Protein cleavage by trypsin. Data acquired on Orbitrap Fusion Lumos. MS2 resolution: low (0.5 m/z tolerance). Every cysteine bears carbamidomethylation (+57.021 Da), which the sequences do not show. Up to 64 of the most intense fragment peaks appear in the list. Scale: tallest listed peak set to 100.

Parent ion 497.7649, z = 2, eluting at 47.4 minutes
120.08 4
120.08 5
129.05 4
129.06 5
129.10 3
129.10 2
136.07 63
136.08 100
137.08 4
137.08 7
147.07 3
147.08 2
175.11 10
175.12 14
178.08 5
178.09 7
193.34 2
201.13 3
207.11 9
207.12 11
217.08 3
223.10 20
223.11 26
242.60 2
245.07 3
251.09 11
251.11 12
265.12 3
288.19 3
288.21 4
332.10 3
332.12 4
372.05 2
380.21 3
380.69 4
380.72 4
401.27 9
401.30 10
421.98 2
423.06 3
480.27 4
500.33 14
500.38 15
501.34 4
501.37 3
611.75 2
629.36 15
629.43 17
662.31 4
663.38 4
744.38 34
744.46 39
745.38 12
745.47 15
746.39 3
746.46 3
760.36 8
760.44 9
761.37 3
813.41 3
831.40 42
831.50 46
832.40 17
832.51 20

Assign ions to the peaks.
| m/z | ion |
|---|---|
| 175.12 | y1 |
| 223.11 | a2 |
| 251.11 | b2 |
| 288.21 | y2 |
| 401.30 | y3 |
| 500.38 | y4 |
| 501.34 | y4 13C |
| 629.43 | y5 |
| 744.46 | y6 |
| 745.38 | y6 13C |
| 813.41 | y7-H2O |
| 831.50 | y7 |
| 832.40 | y7 13C |

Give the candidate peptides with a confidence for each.
YSDEVIIR (prob. 0.99)

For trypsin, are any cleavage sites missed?
There are none.